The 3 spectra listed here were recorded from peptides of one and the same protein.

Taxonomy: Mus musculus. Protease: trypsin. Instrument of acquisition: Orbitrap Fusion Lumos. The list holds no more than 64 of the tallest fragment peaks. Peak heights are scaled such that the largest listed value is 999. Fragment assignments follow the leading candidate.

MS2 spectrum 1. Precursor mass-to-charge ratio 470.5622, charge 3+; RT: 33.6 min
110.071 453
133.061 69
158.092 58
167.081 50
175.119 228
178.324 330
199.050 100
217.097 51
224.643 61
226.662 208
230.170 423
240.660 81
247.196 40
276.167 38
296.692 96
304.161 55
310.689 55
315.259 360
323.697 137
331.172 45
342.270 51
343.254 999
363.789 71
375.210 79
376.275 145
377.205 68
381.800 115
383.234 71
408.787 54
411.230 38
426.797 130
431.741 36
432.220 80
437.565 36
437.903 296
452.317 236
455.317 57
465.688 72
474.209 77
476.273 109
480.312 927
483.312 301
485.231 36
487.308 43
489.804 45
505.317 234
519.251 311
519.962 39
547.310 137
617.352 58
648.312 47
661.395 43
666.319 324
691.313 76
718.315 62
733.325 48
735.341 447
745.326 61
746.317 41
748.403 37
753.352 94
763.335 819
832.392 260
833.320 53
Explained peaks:
343.25,b1
480.31,b2
110.07,imm H
735.34,y6-H3PO4
230.17,intact tag
315.26,a1
666.32,y5
519.25,y4
437.90,precursor-H3PO4+++
832.39,y7-H3PO4
452.32,a2
175.12,y1
323.70,b4-H3PO4++
240.66,b2++
432.22,y3
465.69,y7++
158.09,y1-NH3
304.16,y2
833.32,y6
648.31,y5-H2O
485.23,y8-H3PO4++
Assignment: [TMT6plex]-IHPS[Phospho]FSQER, probability 99%

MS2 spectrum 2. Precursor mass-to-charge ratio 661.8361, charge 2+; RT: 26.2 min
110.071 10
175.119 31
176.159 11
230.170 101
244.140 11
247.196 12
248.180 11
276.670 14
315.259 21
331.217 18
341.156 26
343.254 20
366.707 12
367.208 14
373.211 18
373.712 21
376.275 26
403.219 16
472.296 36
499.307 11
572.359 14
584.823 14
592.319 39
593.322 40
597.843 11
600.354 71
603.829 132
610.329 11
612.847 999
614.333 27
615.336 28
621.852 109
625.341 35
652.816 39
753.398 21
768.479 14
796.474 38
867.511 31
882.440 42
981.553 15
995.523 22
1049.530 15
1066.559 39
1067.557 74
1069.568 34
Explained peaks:
612.85,precursor-H3PO4++
230.17,intact tag
600.35,b3
882.44,y8-H3PO4
796.47,b5
472.30,b2
625.34,y6-H3PO4
175.12,y1
867.51,b6
315.26,a1
753.40,y7-H3PO4
343.25,b1
981.55,b7
768.48,a5
572.36,a3
244.14,y2-H3PO4
Assignment: [TMT6plex]-IEQPVANS[Phospho]R, probability 99%

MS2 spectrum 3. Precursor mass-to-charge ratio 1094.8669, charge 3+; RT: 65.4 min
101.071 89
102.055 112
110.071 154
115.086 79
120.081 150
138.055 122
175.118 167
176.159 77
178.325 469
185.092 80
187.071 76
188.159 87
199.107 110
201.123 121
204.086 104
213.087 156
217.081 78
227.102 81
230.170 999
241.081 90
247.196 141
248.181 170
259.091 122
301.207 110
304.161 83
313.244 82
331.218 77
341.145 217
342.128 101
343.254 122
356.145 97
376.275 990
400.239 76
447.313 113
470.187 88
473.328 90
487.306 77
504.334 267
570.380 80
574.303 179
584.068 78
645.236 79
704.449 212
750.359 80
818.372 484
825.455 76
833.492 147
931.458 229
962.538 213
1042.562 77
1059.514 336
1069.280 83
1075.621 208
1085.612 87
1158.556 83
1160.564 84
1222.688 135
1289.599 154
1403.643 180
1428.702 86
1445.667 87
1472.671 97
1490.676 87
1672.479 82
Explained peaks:
230.17,intact tag
376.28,y1
818.37,b6
1059.51,b8
504.33,y2
931.46,b7
341.15,PDQ internal
962.54,y6
704.45,y4
1075.62,y7
1403.64,b11
574.30,b4
213.09,PD internal
1289.60,b10
120.08,imm F
833.49,y5
1222.69,y8
259.09,EE internal
201.12,SL internal
102.06,imm E
301.21,b1
1472.67,b12-H2O
241.08,EE-H2O internal
101.07,imm Q
470.19,PDQE internal
1490.68,b12
1160.56,b9
185.09,SP internal
217.08,ES internal
487.31,y2-NH3
Assignment: [TMT6plex]-ATGDEDLQTENSPDQETFLEESLQK[TMT6plex], probability 99%

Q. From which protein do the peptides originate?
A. Isoform 3 of Titin (Ttn, A2ASS6-3).